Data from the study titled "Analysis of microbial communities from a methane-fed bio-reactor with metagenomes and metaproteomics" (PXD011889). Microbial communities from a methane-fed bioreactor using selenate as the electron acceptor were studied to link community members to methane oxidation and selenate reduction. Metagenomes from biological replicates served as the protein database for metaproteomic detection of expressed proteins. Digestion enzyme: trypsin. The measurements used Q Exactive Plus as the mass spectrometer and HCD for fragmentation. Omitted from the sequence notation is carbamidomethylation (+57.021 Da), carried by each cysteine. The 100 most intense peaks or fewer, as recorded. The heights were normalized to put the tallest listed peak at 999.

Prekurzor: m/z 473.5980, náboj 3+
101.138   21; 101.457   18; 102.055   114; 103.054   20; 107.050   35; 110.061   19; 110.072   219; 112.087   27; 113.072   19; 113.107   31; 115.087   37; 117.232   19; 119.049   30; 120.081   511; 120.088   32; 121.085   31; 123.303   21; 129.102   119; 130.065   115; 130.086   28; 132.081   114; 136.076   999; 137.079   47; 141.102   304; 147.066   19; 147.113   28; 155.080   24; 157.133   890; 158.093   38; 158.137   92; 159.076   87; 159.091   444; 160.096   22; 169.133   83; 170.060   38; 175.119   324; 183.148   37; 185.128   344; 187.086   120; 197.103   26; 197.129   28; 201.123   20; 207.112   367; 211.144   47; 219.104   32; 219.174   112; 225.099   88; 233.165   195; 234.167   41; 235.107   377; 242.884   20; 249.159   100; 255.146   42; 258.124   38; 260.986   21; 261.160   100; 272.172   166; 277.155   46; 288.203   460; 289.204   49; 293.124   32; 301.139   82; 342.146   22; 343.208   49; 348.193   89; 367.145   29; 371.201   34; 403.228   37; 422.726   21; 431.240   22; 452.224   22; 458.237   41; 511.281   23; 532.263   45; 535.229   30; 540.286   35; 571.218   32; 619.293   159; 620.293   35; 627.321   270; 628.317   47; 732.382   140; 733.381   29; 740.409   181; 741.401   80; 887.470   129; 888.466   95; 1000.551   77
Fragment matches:
110.072: imm(H)
112.087: imm(R-NH3)
120.081: imm(F)
121.085: imm(F) iso1
136.076: imm(Y)
137.079: imm(Y) iso1
157.133: a2+
158.093: y1-NH3+
158.137: a2+ iso1
175.119: y1+
185.128: b2+
197.103: SH-CO internal
201.123: IS internal
207.112: AY-CO internal
225.099: SH internal
233.165: LF-CO internal
234.167: LF-CO internal iso1
235.107: AY internal
249.159: YL-CO internal
261.160: LF internal
277.155: YL internal
288.203: y2+
289.204: y2+ iso1
348.193: LAY internal
403.228: y3+
540.286: y4+
627.321: y5+
740.409: y6+
887.470: y7+
888.466: y7+ iso1
1000.551: y8+
Interpretation: ALAYLFISHDLR
Confidence in the match: 99%
Competing matches: none found
Monoisotopic mass: 1417.7718 Da
Intensity explained: 64%
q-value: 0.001
Protein match: ABC transporter ATP-binding protein (LMG27198_19180, A0A9W6GU44)
Residues: 477-488
Measured neutral mass: 1417.772 Da
Order not fixed by the main ion series: A1-L2, A3-Y4